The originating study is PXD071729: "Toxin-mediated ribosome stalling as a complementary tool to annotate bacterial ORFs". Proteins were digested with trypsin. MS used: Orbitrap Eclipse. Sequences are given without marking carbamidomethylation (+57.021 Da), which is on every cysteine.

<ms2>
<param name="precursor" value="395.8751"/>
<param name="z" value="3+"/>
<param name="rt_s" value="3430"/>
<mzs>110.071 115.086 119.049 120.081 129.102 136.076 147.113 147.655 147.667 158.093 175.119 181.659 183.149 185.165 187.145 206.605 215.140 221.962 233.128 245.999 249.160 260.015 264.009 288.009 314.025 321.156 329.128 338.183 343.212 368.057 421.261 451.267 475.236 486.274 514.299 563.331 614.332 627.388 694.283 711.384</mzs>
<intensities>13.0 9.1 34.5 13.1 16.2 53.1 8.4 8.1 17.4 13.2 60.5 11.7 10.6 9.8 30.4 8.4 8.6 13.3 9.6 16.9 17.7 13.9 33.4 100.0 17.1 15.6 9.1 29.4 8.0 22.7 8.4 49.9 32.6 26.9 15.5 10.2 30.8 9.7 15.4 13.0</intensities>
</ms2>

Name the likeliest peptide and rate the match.
- KCSVPYLYR: very strong, 99%

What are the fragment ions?
175.12 [y1], 338.18 [y2], 451.27 [y3], 614.33 [y4], 711.38 [y5], 475.24 [b4], 158.09 [y1-NH3], 321.16 [y2-NH3], 136.08 [imm. Y]